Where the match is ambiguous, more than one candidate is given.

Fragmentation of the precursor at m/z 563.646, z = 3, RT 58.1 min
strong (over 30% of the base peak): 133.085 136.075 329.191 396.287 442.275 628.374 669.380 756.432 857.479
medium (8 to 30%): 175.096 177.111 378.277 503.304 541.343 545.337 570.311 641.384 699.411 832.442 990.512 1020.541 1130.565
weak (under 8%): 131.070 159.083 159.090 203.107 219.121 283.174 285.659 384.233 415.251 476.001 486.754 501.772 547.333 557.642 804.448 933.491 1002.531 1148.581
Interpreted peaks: y3 (329.191) | y4 (442.275) | y5 (541.343) | y6 (628.374) | y7 (699.411) | y8 (756.432) | y9 (857.479) | y10 (1020.541) | b3 (384.233) | b4 (570.311) | b4²⁺ (285.659) | b5 (669.380) | b6 (832.442) | b7 (933.491) | b8 (990.512) | b10 (1148.581) | y10-H2O (1002.531) | y10-H2O²⁺ (501.772) | b8-H2O²⁺ (486.754) | b10-H2O (1130.565) | a5 (641.384) | a6 (804.448) | p-H2O³⁺ (557.642) | immonium Y (136.075) | immonium W (159.090)
Proposed peptide: RQVWVYTGASVLGPR, 0.99
Modified residues: none
Theoretical neutral mass: 1687.9158 Da
From protein: Matrix metalloproteinase-9 (MMP9, P14780)
Species: Homo sapiens
Measured neutral mass: 1687.916 Da
Stretches of unproven order: R1-V3, G13-R15

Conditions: The sample material stems from Homo sapiens. Conditions of this sample: material: tumor tissue; clinical group: clear cell renal cell carcinoma; extract: HLA class II peptides (Tü39 and L243 immunoprecipitation). The analysis was done without digesting the sample with a protease. The mass spectrometer used was LTQ Orbitrap, with HCD as the fragmentation method.